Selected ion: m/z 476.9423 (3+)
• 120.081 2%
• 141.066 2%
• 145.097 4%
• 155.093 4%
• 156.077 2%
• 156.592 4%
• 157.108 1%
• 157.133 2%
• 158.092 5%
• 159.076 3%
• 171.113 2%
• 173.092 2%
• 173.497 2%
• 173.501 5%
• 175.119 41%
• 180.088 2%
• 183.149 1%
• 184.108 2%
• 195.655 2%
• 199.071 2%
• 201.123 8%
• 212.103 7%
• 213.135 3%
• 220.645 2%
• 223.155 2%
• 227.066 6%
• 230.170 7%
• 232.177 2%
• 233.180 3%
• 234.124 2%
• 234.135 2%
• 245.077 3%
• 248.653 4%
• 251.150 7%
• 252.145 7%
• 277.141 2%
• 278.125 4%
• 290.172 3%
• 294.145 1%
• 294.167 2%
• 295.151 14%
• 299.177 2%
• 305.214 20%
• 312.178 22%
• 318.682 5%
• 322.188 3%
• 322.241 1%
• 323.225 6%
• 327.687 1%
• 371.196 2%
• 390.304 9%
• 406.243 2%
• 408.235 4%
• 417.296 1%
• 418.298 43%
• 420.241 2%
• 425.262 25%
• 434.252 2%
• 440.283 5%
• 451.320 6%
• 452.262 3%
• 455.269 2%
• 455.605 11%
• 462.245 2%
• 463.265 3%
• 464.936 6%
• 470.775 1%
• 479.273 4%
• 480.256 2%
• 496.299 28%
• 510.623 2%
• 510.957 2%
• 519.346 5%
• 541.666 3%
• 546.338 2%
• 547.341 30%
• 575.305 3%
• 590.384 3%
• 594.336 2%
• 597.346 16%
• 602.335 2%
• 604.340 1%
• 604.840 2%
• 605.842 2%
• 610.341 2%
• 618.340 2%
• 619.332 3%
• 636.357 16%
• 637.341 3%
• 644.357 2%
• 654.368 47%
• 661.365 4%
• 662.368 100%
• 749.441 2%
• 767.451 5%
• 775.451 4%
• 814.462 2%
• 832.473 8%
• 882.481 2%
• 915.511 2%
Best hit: (+304.21)-LEDLGTALHR
Probability correct: 99%
Other contenders: none in contention
Mods: a TMTpro tag on the N-terminus; Elemental formula: C56[13C]7H106N16[15N]2O19; Monoisotopic mass: 1427.8057 Da; Precursor mass error: -0.5 ppm; Bond coverage: 9 of 9; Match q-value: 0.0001; Observed mass: 1427.805 Da
Peak identities:
mz,ion
141.066,internal-GT-H2O
145.097,internal-TA-CO
156.592,y2(2+)
157.108,y1-H2O
158.092,y1-NH3
159.076,internal-GT
171.113,internal-LG
173.092,internal-TA
175.119,y1
213.135,y3(2+)
223.155,internal-LH-CO
227.066,internal-ED-H2O
245.077,internal-ED
248.653,y4(2+)
251.150,internal-LH
290.172,y5-H2O(2+)
294.167,y2-H2O
295.151,y2-NH3
299.177,y5(2+)
305.214,tag ion
312.178,y2
318.682,y6-H2O(2+)
322.188,internal-ALH
327.687,y6(2+)
390.304,a1
408.235,y3-NH3
418.298,b1
425.262,y3
479.273,y4-NH3
496.299,y4
519.346,a2
547.341,b2
597.346,y5
636.357,y6-H2O
637.341,y6-NH3
644.357,b3-H2O
654.368,y6
662.368,b3
749.441,y7-H2O
767.451,y7
775.451,b4
814.462,b5-H2O
832.473,b5
882.481,y8
915.511,b6-H2O

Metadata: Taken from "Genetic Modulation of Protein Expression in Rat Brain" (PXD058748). The origin of the sample is Rattus norvegicus. Sample details: material: whole brain. The enzyme used for digestion was trypsin. The peptide ions were fragmented by HCD; the mass spectrometer was Orbitrap Fusion.